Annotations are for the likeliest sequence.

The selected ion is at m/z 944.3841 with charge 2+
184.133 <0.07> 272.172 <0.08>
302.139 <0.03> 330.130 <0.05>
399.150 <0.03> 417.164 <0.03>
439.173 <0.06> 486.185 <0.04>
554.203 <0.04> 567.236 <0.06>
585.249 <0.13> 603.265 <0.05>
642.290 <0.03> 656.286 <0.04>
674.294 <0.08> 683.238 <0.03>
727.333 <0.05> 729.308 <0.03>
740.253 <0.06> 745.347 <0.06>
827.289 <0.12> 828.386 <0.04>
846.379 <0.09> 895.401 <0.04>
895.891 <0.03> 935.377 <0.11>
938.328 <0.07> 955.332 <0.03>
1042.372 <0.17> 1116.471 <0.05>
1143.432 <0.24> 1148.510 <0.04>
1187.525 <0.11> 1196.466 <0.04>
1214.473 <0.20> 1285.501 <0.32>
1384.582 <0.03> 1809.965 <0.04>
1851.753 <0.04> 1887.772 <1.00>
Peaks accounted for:
y2 +PR	272.172
y3 +S[Phospho]	439.173
y4 +D	554.203
y5 +E	683.238
y6 +G	740.253
y7 +S	827.289
y9 +SQ	1042.372
y10 +T	1143.432
y11 +A	1214.473
y12 +A	1285.501
y13 +V	1384.582
b3 +DDV	330.130
b4 +S	417.164
b6 +SV	603.265
b7 +A	674.294
b8 +A	745.347
b9 +T	846.379
b12 +SQS	1148.510
y6-H3PO4	642.290
y7-H3PO4	729.308
y8-NH3	938.328
y11-H3PO4	1116.471
y11-H2O	1196.466
b4-H2O	399.150
b5-H2O	486.185
b6-H2O	585.249
b7-H2O	656.286
b8-H2O	727.333
b9-H2O	828.386
b13-H2O	1187.525
a3	302.139
prec-H3PO4²⁺	895.401
prec-H2O²⁺	935.377
prec	1887.772
Peptide candidates: {"DDVSSVAATSQSGEDS[Phospho]PR": "99%"}
Mods: phosphorylation on S16 | Molecular formula: C70H115N22O37P | Intensity explained: 93% | Bonds covered: 13 of 17 | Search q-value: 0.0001 | Observed mass: 1886.754 Da | Order not fixed by the main ion series: D1-V3, S10-Q11, P17-R18

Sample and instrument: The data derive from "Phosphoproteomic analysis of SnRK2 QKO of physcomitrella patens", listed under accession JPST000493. Sample conditions: organism: Physcomitrella patens. The digestion used trypsin. Note that the instrument was TripleTOF 5600.